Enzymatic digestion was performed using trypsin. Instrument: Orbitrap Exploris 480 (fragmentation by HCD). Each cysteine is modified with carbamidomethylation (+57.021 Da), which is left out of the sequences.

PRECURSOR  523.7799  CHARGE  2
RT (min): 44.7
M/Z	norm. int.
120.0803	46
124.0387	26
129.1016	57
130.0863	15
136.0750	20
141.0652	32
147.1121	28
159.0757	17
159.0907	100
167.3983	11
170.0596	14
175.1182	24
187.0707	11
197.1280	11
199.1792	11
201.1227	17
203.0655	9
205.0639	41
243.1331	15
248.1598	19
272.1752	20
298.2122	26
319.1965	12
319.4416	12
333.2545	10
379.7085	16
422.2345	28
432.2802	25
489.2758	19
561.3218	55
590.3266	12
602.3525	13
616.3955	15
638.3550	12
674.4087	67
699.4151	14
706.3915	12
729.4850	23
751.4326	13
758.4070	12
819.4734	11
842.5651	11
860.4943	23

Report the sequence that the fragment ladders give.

Precursor: m/z 523.7799; charge: 2+; neutral mass: 1045.545 Da.

For the y series, read from the C-terminus and start from water plus a proton (19.018):
y1 147.1121: +128.0943 = K
y2 248.1598: +101.0477 = T
y3 319.1965: +71.0367 = A
y4 432.2802: +113.0837 = L/I
y5 561.3218: +129.0416 = E
y6 674.4087: +113.0869 = L/I
Whole peptide (MH+) minus the last y ion: 372.14 = tentatively W + W

Partial sequence: (372.14 Da)LELATK. L is written for L/I.

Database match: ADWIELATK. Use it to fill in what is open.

372.14 = ADW (calculated 372.143)
Calculated mass 1045.544 Da; observed 1045.545 Da.

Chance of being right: 99%
Fragment matches: {"129.10": "y1-H2O", "130.09": "y1-NH3", "147.11": "y1", "159.08": "a2", "159.09": "imm(W)", "187.07": "b2", "243.13": "internal IE", "248.16": "y2", "319.20": "y3", "422.23": "y7-NH3++", "432.28": "y4", "561.32": "y5", "674.41": "y6"}